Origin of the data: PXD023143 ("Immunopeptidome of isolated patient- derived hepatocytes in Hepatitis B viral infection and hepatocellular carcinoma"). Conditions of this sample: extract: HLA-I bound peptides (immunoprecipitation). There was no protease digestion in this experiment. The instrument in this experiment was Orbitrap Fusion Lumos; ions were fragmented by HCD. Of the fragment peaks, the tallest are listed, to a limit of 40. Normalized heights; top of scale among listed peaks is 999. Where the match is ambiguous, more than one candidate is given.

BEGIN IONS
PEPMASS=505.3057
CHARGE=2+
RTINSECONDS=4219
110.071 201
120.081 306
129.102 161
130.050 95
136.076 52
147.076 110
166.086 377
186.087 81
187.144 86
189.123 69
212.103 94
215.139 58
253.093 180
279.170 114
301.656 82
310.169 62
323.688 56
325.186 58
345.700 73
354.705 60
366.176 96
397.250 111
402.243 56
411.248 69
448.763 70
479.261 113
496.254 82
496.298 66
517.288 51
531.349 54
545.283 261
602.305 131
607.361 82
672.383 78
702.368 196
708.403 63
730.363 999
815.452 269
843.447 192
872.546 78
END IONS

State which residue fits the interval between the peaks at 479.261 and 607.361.
The interval measures 128.100 and matches lysine (K), residue mass 128.095.

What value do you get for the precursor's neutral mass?
Subtract 1.00728 from the m/z and multiply the result by 2: 1008.597 Da.

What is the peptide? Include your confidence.
HDLLKTIGL
Certainty: 99%

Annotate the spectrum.
110.071 is imm. H, 253.093 is b2, 479.261 is b4, 366.176 is b3, 607.361 is b5, 872.546 is y8, 345.700 is b6-H2O^2, 189.123 is y2, 411.248 is b7^2, 496.298 is prec-H2O^2, 708.403 is b6, 354.705 is b6^2, 402.243 is b7-H2O^2, 531.349 is y5

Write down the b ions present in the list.
b2, b3, b4, b5, b6 and b7.

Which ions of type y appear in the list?
y2, y5 and y8.

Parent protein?
Zinc finger protein 318 (ZNF318, Q5VUA4), residues 593 to 601.